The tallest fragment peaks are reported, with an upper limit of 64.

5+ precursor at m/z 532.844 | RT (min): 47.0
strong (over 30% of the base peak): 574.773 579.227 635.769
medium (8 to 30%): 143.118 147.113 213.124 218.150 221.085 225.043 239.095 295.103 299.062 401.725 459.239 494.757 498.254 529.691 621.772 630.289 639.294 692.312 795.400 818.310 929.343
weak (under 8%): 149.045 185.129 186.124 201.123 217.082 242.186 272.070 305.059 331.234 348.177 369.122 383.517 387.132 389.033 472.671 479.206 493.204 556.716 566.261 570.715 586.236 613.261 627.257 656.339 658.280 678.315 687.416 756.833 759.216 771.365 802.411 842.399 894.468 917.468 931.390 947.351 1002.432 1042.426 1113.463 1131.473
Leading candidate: [+57.0215]-VNKEC[+57.0215]C[+57.0215]HGDLLEC[+57.0215]ADDRAELAK, tentative, 55% / VNK[+57.0215]EC[+57.0215]C[+57.0215]HGDLLEC[+57.0215]ADDRAELAK, speculative, 10% / VNKEC[+57.0215]C[+57.0215]H[+57.0215]GDLLEC[+57.0215]ADDRAELAK, speculative, 5% / anything else, speculative, 30%
The doubt is over which residue is modified.
Neutral mass: 2659.184 Da
Ion assignments (best match):
  147.113 y1
  185.129 LA internal
  201.123 y2-NH3
  218.150 y2
  331.234 y3
  383.517 y10+++
  401.725 y7++
  459.239 y8++
  493.204 b7++
  494.757 y9++
  566.261 y10-NH3++
  570.715 b9-NH3++
  574.773 y10++
  579.227 b9++
  627.257 b10-NH3++
  630.289 y11-H2O++
  635.769 b10++
  639.294 y11++
  687.416 y6
  692.312 b11++
  756.833 b12++
  917.468 y8
  1042.426 b8

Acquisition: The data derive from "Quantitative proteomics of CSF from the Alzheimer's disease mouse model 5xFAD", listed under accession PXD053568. Sample from Mus musculus. 5 µL CSF digested with LysC/trypsin in ammonium bicarbonate with deoxycholate, reduced and alkylated, STAGE-tip C18 desalting; EASY-nLC 1000, 120 min gradient, Q Exactive HF, DDA and DIA; label-free quantification. Sample details: material: cerebrospinal fluid. Protease for the digest: trypsin. Tandem mass spectra were obtained on Q Exactive HF by means of HCD fragmentation.